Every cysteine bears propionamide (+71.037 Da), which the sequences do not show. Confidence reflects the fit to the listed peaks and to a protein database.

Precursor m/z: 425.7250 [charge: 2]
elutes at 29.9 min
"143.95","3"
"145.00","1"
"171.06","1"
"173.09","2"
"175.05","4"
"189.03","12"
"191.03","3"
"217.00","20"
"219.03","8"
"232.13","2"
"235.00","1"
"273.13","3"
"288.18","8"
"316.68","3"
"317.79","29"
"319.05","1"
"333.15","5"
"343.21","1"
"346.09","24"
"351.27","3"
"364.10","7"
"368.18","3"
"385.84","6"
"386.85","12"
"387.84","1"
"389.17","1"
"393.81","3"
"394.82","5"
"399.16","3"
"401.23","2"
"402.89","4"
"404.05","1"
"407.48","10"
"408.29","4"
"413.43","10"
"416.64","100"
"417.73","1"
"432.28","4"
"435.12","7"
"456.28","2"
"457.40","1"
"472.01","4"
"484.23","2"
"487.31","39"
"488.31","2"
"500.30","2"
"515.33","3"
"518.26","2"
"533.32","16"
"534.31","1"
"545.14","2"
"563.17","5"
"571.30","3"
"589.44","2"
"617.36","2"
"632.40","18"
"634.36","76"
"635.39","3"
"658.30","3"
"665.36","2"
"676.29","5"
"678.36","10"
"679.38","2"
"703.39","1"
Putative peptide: DTFAQIR
Assignment confidence: confident, 99%
Mods: none | Formula: C37H59N11O12 | Calculated mass: 849.4345 Da | Measured neutral mass: 849.435 Da | Residues whose order the peaks leave open: none
Peaks accounted for:
  175.05 y1
  189.03 a2
  217.00 b2
  288.18 y2
  317.79 y5++
  346.09 b3-H2O
  364.10 b3
  368.18 y6++
  399.16 y3-NH3
  416.64 p-H2O++
  435.12 b4
  487.31 y4
  488.31 y4 isotope
  563.17 b5
  617.36 y5-NH3
  634.36 y5
  635.39 y5 isotope
  658.30 b6-H2O
  676.29 b6

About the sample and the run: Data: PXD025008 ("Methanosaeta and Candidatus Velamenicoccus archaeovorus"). Recorded for this sample: run type: fraction series; organism: Methanosaeta and Candidatus Velamenicoccus archaeovorus (enrichment culture); material: cells; medium: methanogenic medium with limonene as carbon source; extract: 10 000 S pellet (10kS cells); fraction: gel slice 02. Cleavage enzyme: trypsin. Which instrument and fragmentation? LTQ Orbitrap Velos and CID. MS2 resolution: low (0.5 m/z tolerance).